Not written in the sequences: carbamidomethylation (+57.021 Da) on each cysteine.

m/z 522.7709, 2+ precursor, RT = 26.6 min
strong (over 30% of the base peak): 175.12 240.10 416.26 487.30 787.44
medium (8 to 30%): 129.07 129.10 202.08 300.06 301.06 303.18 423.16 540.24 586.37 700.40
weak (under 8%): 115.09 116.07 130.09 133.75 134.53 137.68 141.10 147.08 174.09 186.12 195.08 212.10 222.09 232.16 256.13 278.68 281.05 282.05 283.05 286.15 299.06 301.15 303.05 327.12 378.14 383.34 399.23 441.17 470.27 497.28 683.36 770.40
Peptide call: EQSNVALQR - 99%
Modifications: none | Formula: C42H73N15O16 | Monoisotopic mass: 1043.5360 Da | Matched intensity: 70% | Bonds covered: 7 of 8 | Source protein: Tuftelin (TUFT1, Q9NNX1) | Organism: Homo sapiens | Precursor neutral mass: 1043.527 Da | Stretches of unproven order: E1-Q2
Explained peaks: {"487.30": "y4", "787.44": "y7", "416.26": "y3", "240.10": "b2-18", "175.12": "y1", "586.37": "y5", "303.18": "y2", "700.40": "y6", "540.24": "b5-18", "202.08": "SN internal", "441.17": "b4-18", "286.15": "y2-17", "770.40": "y7-17", "470.27": "y4-17", "327.12": "b3-18", "301.15": "SNV internal", "399.23": "y3-17", "174.09": "SN-28 internal"}

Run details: Taxonomy: Homo sapiens. Fragmentation type: HCD.